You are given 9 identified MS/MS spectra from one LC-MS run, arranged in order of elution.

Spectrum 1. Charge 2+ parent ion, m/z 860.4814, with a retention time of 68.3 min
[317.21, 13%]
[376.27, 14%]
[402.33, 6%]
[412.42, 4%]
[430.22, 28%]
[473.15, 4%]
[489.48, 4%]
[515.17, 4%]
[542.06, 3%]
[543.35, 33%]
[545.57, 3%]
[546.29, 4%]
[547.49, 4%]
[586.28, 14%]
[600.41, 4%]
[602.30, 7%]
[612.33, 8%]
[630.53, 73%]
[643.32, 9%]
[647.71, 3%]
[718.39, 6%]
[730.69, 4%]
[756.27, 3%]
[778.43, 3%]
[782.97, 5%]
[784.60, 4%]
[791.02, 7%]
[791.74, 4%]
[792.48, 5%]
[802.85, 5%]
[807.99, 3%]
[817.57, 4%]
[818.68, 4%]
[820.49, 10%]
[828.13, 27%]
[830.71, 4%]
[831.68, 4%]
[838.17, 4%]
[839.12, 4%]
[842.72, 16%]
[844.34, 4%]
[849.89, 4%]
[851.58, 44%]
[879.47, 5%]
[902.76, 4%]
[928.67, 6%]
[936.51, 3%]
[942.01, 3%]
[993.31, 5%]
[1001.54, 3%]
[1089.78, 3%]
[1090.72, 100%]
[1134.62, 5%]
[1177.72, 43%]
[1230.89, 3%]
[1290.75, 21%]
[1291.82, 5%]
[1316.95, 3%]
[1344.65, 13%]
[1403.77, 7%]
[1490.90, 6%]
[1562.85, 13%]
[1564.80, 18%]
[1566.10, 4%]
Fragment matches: {"y1 +K(+229.16)": 376.27, "y2 +I": 489.48, "y3 +P": 586.28, "y4 +G": 643.32, "y5 +C(+45.99)": 792.48, "y6 +S": 879.47, "y7 +G": 936.51, "y9 +PG": 1090.72, "y10 +S": 1177.72, "y11 +L": 1290.75, "y12 +I": 1403.77, "b1 +(+229.16)-S": 317.21, "b2 +I": 430.22, "b3 +L": 543.35, "b4 +S": 630.53, "b6 +PG": 784.60, "b8 +GS": 928.67, "b10 +C(+45.99)G": 1134.62, "b12 +PI": 1344.65, "b2-H2O": 412.42, "b4-H2O": 612.33, "a2": 402.33, "a4": 602.30, "precursor-H2O^2": 851.58, "y11 13C": 1291.82}
Suggested sequence: (+229.16)-SILSPGGSC(+45.99)GPIK(+229.16)
Confidence: firm, 99%
Not ruled out: n/a
Elemental formula: C69[13C]8H132N16[15N]2O21S2 | Precursor mass error: +1.0 ppm | Cleavages seen: 11 of 12 | Measured neutral mass: 1718.948 Da

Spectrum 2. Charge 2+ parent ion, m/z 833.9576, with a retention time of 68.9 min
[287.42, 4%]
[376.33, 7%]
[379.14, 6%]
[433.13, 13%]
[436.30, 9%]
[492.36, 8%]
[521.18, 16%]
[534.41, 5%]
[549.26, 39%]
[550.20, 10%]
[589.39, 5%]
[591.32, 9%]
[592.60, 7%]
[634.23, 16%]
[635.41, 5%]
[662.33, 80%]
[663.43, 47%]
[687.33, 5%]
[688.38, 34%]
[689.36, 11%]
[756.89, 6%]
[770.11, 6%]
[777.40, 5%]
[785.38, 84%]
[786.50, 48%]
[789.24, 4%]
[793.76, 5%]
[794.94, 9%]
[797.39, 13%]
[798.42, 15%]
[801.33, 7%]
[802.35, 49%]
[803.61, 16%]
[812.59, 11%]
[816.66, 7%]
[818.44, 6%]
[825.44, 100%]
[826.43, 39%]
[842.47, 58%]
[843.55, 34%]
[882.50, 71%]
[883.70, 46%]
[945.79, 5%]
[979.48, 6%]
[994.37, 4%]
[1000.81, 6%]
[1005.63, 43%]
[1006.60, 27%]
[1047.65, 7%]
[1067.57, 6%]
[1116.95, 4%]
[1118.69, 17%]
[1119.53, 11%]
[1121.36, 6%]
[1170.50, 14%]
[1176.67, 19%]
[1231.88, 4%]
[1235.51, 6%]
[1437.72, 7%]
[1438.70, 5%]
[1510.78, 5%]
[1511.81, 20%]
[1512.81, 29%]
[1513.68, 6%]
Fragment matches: {"y1 +K(+229.16)": 376.33, "y2 +G": 433.13, "y3 +T": 534.41, "y4 +G": 591.32, "y5 +P": 688.38, "y6 +P": 785.38, "y7 +G": 842.47, "y8 +Y": 1005.63, "y9 +L": 1118.69, "y10 +L": 1231.88, "b1 +(+229.16)-G": 287.42, "b2 +C(+45.99)": 436.30, "b3 +L": 549.26, "b4 +L": 662.33, "b6 +YG": 882.50, "b7 +P": 979.48, "a3": 521.18, "a4": 634.23, "a5": 797.39, "b3 13C": 550.20, "y5 13C": 689.36, "y6 13C": 786.50, "y7 13C": 843.55, "b6 13C": 883.70, "y8 13C": 1006.60, "y9 13C": 1119.53}
Suggested sequence: (+229.16)-GC(+45.99)LLYGPPGTGK(+229.16)
Confidence: firm, 99%
Not ruled out: n/a
Elemental formula: C69[13C]8H125N15[15N]2O19S2 | Precursor mass error: +1.1 ppm | Cleavages seen: 11 of 11 | Measured neutral mass: 1665.901 Da

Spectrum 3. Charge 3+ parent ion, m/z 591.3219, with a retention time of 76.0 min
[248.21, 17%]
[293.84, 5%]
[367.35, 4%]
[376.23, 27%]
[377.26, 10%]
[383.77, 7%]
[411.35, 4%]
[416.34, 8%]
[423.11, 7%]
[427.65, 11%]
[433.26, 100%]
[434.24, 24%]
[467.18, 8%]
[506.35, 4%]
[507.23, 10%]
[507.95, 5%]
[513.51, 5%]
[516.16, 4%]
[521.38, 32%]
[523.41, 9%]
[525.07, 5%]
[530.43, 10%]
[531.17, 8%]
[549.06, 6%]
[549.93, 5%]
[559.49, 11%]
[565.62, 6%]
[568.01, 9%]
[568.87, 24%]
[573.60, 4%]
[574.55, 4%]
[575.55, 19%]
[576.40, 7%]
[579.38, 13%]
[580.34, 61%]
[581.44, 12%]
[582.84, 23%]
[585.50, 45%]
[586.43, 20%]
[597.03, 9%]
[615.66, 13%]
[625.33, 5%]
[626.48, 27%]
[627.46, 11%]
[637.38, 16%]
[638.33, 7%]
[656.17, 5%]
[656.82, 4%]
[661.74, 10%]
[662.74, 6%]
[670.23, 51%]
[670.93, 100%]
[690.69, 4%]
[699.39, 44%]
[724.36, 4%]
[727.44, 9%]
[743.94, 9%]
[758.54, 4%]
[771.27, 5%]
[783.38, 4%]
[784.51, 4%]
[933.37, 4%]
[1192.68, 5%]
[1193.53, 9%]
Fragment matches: {"y1 +K(+229.16)": 376.23, "y2 +G": 433.26, "y3 +F": 580.34, "y4 +G": 637.38, "y5 +S": 724.36, "y8^2 +GC(+45.99)D": 523.41, "b4": 626.48, "b5 +T": 727.44, "b6 +G": 784.51, "b7 +C(+45.99)": 933.37, "b7^2": 467.18, "b10 +DSG": 1192.68, "b10^2": 597.03, "b11^2 +F": 670.23, "y2-NH3": 416.34, "y6-H2O^2": 411.35, "b6-H2O^2": 383.77, "b9-H2O^2": 559.49, "precursor-H2O^3": 585.50, "y1 13C": 377.26, "y2 13C": 434.24, "y3 13C": 581.44, "b4 13C": 627.46, "y4 13C": 638.33}
Suggested sequence: (+229.16)-AVLITGC(+45.99)DSGFGK(+229.16)
Confidence: firm, 99%
Not ruled out: n/a
Elemental formula: C72[13C]8H132N16[15N]2O22S2 | Precursor mass error: +1.4 ppm | Cleavages seen: 9 of 12 | Measured neutral mass: 1770.944 Da

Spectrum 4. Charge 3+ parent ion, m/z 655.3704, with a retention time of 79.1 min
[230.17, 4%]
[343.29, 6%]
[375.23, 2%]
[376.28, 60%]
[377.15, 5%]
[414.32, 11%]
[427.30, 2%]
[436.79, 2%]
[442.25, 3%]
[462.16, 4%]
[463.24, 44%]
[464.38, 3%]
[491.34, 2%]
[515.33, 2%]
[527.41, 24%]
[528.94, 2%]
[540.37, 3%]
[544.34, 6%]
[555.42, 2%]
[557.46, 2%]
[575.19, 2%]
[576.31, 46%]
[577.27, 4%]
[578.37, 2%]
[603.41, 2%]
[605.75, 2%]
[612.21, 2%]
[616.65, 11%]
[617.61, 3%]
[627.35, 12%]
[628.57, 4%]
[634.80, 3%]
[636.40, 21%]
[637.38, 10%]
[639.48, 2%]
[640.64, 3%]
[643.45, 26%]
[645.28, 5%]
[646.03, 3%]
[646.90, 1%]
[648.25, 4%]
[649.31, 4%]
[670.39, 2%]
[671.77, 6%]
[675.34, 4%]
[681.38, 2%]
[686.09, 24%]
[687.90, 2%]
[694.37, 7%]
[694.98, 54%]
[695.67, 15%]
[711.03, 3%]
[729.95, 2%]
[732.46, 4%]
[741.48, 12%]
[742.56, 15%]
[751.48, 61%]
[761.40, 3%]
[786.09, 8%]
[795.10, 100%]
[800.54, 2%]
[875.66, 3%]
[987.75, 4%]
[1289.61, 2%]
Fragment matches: {"y1 +K(+229.16)": 376.28, "y2 +S": 463.24, "y3 +I": 576.31, "y4 +V": 675.34, "y5 +G": 732.46, "b2 +(+229.16)-VL": 442.25, "b4 +LD": 670.39, "b5 +A": 741.48, "b10^2": 616.65, "b11 +G": 1289.61, "b11^2": 645.28, "b12^2 +V": 694.98, "b13^2 +I": 751.48, "b14^2 +S": 795.10, "y10-H2O^2": 603.41, "b8-H2O^2": 528.94, "b11-H2O^2": 636.40, "b12-H2O^2": 686.09, "b13-H2O^2": 742.56, "b14-H2O^2": 786.09, "a2": 414.32, "a3": 527.41, "y1 13C": 377.15, "y2 13C": 464.38, "y3 13C": 577.27}
Suggested sequence: (+229.16)-VLLDAPC(+45.99)SGTGVISK(+229.16)
Confidence: firm, 99%
Not ruled out: n/a
Elemental formula: C80[13C]8H152N18[15N]2O25S2 | Precursor mass error: +0.3 ppm | Cleavages seen: 8 of 14 | Measured neutral mass: 1963.089 Da

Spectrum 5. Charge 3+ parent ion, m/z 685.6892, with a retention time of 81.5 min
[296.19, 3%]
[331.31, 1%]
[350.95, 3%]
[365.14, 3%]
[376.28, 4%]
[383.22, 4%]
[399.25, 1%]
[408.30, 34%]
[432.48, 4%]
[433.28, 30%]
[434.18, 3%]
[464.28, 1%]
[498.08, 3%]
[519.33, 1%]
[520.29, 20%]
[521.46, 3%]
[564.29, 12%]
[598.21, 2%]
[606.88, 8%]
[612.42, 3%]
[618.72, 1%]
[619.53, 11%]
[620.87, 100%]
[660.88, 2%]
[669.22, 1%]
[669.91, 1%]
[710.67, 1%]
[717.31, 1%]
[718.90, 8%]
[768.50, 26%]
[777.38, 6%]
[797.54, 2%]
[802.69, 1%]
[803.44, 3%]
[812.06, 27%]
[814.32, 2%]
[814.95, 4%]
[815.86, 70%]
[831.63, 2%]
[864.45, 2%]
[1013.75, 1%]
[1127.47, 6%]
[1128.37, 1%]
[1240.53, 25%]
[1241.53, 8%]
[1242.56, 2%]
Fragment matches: {"y1 +K(+229.16)": 376.28, "y2 +G": 433.28, "y3 +S": 520.29, "y4 +V": 619.53, "y6^2 +PV": 408.30, "y13^2": 814.32, "b5": 777.38, "b6 +S": 864.45, "b8 +C(+45.99)N": 1127.47, "b8^2": 564.29, "b9 +I": 1240.53, "b9^2": 620.87, "b11^2 +PV": 718.90, "b12^2 +V": 768.50, "b13^2 +S": 812.06, "y6-H2O": 797.54, "b14-H2O^2": 831.63, "y2 13C": 434.18, "y3 13C": 521.46, "b8 13C": 1128.37, "b9 13C": 1241.53}
Suggested sequence: (+229.16)-TPC(+45.99)TVSC(+45.99)NIPVVSGK(+229.16)
Confidence: firm, 99%
Not ruled out: n/a
Elemental formula: C81[13C]8H153N19[15N]2O25S4 | Precursor mass error: +0.9 ppm | Cleavages seen: 9 of 14 | Measured neutral mass: 2054.046 Da

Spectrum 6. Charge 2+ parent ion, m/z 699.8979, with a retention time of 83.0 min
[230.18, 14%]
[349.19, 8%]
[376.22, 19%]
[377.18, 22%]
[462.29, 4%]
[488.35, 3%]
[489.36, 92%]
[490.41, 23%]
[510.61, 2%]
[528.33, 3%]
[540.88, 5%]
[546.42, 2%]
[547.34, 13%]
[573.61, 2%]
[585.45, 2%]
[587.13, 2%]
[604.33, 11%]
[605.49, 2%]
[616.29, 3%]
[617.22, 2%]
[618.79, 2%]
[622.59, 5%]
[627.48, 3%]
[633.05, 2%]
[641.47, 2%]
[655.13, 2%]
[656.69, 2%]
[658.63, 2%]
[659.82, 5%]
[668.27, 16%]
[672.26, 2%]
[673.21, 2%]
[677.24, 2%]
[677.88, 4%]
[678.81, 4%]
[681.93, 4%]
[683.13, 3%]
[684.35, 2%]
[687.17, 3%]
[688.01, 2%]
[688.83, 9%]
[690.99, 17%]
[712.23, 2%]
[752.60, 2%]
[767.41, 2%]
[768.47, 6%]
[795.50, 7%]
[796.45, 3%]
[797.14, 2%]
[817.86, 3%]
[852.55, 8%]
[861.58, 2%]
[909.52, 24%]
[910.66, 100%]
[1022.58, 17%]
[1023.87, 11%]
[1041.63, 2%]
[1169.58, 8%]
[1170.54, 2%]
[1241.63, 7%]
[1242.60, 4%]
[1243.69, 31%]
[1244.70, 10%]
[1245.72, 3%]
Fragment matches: {"y1 +K(+229.16)": 376.22, "y2 +I": 489.36, "y3 +D": 604.33, "y5 +C(+45.99)V": 852.55, "y6 +G": 909.52, "y7 +L": 1022.58, "b1 +(+229.16)-F": 377.18, "b3 +LG": 547.34, "b5 +C(+45.99)V": 795.50, "b6 +D": 910.66, "a1": 349.19, "a2": 462.29, "precursor-H2O^2": 690.99, "y3 13C": 605.49, "b5 13C": 796.45}
Suggested sequence: (+229.16)-FLGC(+45.99)VDIK(+229.16)
Confidence: firm, 99%
Not ruled out: n/a
Elemental formula: C58[13C]8H109N11[15N]2O15S2 | Precursor mass error: -0.3 ppm | Cleavages seen: 6 of 7 | Measured neutral mass: 1397.781 Da

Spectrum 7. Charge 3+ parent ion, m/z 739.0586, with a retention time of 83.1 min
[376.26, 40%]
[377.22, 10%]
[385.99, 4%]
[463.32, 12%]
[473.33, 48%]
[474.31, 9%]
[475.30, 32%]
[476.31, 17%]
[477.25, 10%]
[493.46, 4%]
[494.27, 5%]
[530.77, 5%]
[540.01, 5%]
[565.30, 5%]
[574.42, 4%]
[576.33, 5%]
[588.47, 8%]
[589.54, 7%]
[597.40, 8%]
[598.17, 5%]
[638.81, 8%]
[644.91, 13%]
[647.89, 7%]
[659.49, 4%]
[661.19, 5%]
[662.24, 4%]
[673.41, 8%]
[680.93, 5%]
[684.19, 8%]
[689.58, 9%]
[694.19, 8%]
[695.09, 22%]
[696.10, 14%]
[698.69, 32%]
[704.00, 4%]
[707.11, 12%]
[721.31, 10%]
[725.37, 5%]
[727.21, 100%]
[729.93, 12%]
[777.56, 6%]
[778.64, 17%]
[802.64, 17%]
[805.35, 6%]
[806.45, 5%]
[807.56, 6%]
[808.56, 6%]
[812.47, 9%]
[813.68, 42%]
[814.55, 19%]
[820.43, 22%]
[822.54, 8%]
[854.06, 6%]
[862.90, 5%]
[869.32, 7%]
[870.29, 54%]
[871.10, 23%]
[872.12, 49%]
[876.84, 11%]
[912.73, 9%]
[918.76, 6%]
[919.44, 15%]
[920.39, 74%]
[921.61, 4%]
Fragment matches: {"y1 +K(+229.16)": 376.26, "y2 +P": 473.33, "y5 +DDV": 802.64, "y12^2": 777.56, "b14^2": 872.12, "b15^2 +P": 920.39, "b11-H2O^2": 698.69, "b13-H2O^2": 813.68, "y1 13C": 377.22, "y2 13C": 474.31}
Suggested sequence: (+229.16)-VC(+45.99)ALYIM(+15.99)AGTVDDVPK(+229.16)
Confidence: good, 90%
Not ruled out: n/a
Elemental formula: C92[13C]8H165N19[15N]2O28S3 | Precursor mass error: +1.6 ppm | Cleavages seen: 4 of 15 | Measured neutral mass: 2214.154 Da

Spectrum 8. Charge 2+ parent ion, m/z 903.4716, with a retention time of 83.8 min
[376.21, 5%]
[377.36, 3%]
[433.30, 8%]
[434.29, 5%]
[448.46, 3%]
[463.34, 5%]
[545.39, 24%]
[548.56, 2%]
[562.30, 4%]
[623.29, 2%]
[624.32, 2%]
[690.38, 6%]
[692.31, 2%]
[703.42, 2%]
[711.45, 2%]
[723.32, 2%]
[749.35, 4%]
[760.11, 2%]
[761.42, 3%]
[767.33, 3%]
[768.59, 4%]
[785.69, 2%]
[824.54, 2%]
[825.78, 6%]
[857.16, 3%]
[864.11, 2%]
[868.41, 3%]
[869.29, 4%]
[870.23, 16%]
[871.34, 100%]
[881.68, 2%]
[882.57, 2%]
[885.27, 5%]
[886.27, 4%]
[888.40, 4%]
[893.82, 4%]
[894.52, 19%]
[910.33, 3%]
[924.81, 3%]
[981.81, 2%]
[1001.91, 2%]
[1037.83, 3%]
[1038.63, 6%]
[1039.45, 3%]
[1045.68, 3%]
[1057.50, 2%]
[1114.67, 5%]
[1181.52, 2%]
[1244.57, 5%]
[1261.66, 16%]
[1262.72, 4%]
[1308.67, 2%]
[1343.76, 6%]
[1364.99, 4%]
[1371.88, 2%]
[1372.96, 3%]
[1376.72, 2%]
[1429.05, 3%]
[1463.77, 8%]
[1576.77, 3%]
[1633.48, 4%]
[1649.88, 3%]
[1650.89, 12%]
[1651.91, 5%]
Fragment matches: {"y1 +K(+229.16)": 376.21, "y2 +S": 463.34, "y3 +V": 562.30, "y4 +Q": 690.38, "y5 +A": 761.42, "y7 +FC(+45.99)": 1057.50, "y8 +G": 1114.67, "y9 +F": 1261.66, "y10 +D": 1376.72, "y11 +S": 1463.77, "b3 +(+229.16)-LSD": 545.39, "b4 +F": 692.31, "b5 +G": 749.35, "b7 +FC(+45.99)": 1045.68, "b10 +AQV": 1343.76, "precursor-H2O^2": 894.52, "y9 13C": 1262.72}
Suggested sequence: (+229.16)-LSDFGFC(+45.99)AQVSK(+229.16)
Confidence: firm, 99%
Not ruled out: n/a
Elemental formula: C75[13C]8H130N16[15N]2O22S2 | Precursor mass error: +1.6 ppm | Cleavages seen: 10 of 11 | Measured neutral mass: 1804.929 Da

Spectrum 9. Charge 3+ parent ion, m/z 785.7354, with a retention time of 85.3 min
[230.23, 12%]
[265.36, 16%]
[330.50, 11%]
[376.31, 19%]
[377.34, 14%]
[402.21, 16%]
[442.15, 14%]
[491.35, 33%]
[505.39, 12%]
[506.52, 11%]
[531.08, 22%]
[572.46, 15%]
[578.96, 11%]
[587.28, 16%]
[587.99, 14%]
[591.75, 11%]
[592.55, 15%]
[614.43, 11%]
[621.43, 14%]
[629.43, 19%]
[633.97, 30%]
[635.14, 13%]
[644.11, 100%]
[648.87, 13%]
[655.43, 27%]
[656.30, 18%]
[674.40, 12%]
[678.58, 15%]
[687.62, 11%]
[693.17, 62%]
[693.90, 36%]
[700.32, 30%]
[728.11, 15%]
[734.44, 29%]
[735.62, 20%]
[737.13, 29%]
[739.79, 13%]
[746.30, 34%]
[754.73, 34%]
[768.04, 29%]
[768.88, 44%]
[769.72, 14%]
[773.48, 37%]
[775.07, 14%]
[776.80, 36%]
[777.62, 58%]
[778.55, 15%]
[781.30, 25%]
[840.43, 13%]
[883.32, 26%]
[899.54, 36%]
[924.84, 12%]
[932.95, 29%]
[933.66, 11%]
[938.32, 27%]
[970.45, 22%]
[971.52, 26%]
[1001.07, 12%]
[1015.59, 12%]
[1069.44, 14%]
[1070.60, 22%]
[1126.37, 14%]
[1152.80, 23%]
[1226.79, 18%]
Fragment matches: {"y1 +K(+229.16)": 376.31, "y2 +D": 491.35, "y4 +GW": 734.44, "y5 +C(+45.99)": 883.32, "y6 +S": 970.45, "y7 +V": 1069.44, "y8^2 +I": 591.75, "b8^2": 531.08, "b9^2 +I": 587.28, "b10^2 +I": 644.11, "b11^2 +V": 693.17, "b12^2 +S": 737.13, "b15^2 +C(+45.99)GW": 932.95, "b12-H2O^2": 728.11}
Suggested sequence: (+229.16)-FSPNSSNPIIVSC(+45.99)GWDK(+229.16)
Confidence: good, 90%
Not ruled out: n/a
Elemental formula: C99[13C]8H165N23[15N]2O30S2 | Precursor mass error: +1.7 ppm | Cleavages seen: 8 of 16 | Measured neutral mass: 2354.184 Da

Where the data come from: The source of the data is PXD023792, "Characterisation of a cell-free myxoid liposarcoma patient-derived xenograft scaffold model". The sample was sourced from Homo sapiens. The study builds a cell-free 3D model of myxoid liposarcoma by decellularising patient-derived xenograft tumours grown in nude mice. Mass spectrometry characterised the protein composition of the scaffolds (four replicates), which were then repopulated with sarcoma cells with or without FUS::DDIT3 expression and studied by RNA sequencing. Recorded for this sample: material: decellularised tumour scaffold; clinical group: myxoid liposarcoma. Protein digestion was performed with trypsin. Fragmentation: CID; instrument: Orbitrap Fusion. Expect fragment mass errors of up to 0.5 m/z.